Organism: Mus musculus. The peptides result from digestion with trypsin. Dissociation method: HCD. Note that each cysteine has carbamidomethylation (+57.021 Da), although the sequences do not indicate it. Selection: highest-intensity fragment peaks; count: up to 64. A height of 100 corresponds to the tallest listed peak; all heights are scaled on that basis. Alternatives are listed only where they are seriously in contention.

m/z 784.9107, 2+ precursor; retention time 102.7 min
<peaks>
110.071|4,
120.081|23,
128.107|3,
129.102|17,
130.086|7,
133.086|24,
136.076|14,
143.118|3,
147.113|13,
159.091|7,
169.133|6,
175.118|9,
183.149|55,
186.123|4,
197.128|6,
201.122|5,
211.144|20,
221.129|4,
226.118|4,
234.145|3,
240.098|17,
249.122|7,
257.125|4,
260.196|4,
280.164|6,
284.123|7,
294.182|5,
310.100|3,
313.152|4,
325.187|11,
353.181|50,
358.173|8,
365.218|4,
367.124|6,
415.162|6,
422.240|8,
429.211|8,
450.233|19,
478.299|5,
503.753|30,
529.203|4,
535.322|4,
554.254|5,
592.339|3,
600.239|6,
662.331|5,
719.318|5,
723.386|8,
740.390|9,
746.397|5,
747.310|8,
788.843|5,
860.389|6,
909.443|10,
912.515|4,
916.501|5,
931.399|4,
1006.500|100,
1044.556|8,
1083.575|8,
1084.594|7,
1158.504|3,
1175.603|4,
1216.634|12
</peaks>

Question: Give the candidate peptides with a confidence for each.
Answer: (pyro)-QQLPLPGEMNAFLK, probability 99%

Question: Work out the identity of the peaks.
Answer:
147.113,y1
260.196,y2
478.299,y4
592.339,y5
723.386,y6
909.443,y8
1006.500,y9
503.753,y9 2+
1216.634,y11
240.098,b2
353.181,b3
450.233,b4
129.102,y1-H2O
130.086,y1-NH3
325.187,a3
422.240,a4
183.149,int LP-CO
211.144,int LP
284.123,int PGE
365.218,int PLPG
415.162,int PGEM
529.203,int PGEMN
600.239,int PGEMNA
120.081,immonium F

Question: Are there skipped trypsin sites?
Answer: Zero missed sites.

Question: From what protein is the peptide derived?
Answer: Myosin XVB (Myo15b, I7HPW8), residues 2715 to 2728.

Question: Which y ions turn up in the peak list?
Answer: y1, y2, y4, y5, y6, y8, y9 and y11.

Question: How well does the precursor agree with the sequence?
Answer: The expected m/z is 784.9107, making the error 0.0 ppm.